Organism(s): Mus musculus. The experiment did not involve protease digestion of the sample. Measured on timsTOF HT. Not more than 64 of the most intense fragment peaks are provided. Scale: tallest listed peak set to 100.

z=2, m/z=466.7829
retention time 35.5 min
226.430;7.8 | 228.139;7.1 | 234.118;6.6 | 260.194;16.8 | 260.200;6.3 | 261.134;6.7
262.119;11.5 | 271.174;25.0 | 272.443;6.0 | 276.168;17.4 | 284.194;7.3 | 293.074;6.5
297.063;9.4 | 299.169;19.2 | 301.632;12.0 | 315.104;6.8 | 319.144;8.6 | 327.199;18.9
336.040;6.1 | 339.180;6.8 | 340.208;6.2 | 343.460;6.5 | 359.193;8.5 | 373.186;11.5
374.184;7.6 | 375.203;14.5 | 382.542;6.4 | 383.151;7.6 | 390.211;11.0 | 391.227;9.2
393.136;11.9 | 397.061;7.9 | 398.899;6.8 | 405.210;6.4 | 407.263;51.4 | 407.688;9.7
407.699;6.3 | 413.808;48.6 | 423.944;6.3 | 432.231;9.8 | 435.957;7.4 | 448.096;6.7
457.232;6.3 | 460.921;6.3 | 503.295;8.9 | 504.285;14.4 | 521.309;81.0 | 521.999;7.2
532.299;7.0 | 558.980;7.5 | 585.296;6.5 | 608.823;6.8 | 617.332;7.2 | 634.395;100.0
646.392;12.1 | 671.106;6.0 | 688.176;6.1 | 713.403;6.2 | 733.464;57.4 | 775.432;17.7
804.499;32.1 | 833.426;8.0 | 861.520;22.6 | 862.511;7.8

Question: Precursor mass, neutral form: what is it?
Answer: That works out to 931.551 Da: (m/z − 1.00728) × 2.

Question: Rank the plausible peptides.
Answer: AGAVLNFKL - high

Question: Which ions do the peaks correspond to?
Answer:
y2	260.194
y3	407.263
y4	521.309
y5	634.395
y6	733.464
y7	804.499
y8	861.520
b4	299.169
y4-18	503.295
y4-17	504.285
NF internal	262.119
FK internal	276.168
LNF internal	375.203
NFK internal	390.211